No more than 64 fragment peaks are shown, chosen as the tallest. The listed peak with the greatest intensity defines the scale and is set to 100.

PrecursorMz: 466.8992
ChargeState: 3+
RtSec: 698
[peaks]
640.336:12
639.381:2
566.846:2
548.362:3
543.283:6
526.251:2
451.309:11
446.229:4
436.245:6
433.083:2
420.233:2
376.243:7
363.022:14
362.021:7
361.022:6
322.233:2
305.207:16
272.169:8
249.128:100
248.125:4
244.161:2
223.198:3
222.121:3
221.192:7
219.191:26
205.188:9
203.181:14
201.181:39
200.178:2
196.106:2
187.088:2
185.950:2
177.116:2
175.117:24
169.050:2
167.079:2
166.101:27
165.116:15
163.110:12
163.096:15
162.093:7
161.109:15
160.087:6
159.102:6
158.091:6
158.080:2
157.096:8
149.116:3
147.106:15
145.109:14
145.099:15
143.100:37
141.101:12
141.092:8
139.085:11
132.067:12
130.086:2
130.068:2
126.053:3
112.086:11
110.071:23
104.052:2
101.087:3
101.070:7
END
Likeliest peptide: (itraq8)-MRS(ph)PPPSSR
Chance of being right: 90%
PTMs: an iTRAQ 8-plex tag on the N-terminus and phosphorylation on S3; Chemical formula: C48[13C]7H96N18[15N]O19PS; Theoretical neutral mass: 1397.6793 Da; Error: -2.5 ppm; Backbone bonds with an ion: 5 of 8; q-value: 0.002; Source protein: Transport and Golgi organization protein 1 (Tango1, Q9VMA7); Neutral mass: 1397.676 Da; Stretches of unproven order: R2-S3, P6-S8
Fragment annotation:
175.12 → y_1
446.23 → y_4
543.28 → y_5
640.34 → y_6
436.25 → b_1
158.09 → y_1-NH3
526.25 → y_5-NH3
104.05 → imm M
112.09 → imm R-NH3

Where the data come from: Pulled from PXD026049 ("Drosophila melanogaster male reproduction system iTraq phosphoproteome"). Organism of origin: Drosophila melanogaster. The study asks how Wolbachia (wMel) infection changes the phosphoproteome of the male reproductive system of Drosophila melanogaster, in relation to spermatogenesis. Male reproductive systems from Wolbachia-infected flies and uninfected (Wolbachia-free) flies were compared in three biological replicates each using iTRAQ labelling and phosphopeptide enrichment. Sample conditions: material: male reproductive system (testis, accessory gland, ejaculatory duct, ejaculatory bulb); extract: TiO2 phosphopeptide enrichment; mixed conditions: Wolbachia wMel-infected and uninfected males, 3 replicates each. Digestion was done with trypsin. The spectra come from Q Exactive HF, and fragmentation was by HCD.